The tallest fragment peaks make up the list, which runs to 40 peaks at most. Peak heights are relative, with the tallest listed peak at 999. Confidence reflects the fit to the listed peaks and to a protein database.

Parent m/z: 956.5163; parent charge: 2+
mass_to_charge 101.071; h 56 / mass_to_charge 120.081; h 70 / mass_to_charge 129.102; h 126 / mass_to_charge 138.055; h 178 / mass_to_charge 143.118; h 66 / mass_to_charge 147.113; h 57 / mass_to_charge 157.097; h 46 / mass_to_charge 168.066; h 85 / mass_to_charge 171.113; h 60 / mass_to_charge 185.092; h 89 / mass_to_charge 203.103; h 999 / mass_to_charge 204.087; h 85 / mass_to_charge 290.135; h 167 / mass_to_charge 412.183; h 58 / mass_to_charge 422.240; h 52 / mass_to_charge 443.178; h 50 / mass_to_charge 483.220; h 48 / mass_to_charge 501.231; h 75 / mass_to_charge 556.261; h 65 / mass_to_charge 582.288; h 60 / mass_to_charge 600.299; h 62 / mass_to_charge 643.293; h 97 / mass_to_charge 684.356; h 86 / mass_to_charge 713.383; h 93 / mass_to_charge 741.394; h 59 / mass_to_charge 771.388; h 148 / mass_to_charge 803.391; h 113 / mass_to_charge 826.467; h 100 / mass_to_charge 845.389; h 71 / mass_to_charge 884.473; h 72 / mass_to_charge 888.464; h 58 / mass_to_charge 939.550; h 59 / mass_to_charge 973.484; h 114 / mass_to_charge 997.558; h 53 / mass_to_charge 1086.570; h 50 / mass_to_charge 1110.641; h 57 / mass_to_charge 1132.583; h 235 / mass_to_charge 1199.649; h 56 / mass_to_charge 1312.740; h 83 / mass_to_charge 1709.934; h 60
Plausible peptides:
  AVDQSVLLLKPESELSPS: 99%
Modified residues: none
Chemical formula: C84H142N20O30
Error: -1.1 ppm
Intensity explained: 61%
Backbone bonds with an ion: 9 of 17
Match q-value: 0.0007
Protein's organism: Mus musculus
Order not shown by the fragments: A1-V2, D3-S5, P11-L15, P17-S18
Annotation:
* 203.10 = y2
* 290.14 = y3
* 973.48 = y9
* 826.47 = b8
* 643.29 = PESELS internal
* 713.38 = b7
* 185.09 = y2-H2O
* 1312.74 = y12
* 501.23 = b5
* 845.39 = y8
* 143.12 = a2
* 556.26 = PESEL internal
* 600.30 = b6
* 582.29 = b6-H2O
* 1709.93 = b16
* 171.11 = b2
* 939.55 = b9
* 101.07 = Imm-Q
* 1199.65 = y11
* 1086.57 = y10
* 443.18 = PESE internal
* 483.22 = b5-H2O

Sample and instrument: Taxonomy: Mus musculus. Recorded for this sample: material: blood plasma. Proteins were proteolysed with trypsin. Acquired with HCD fragmentation.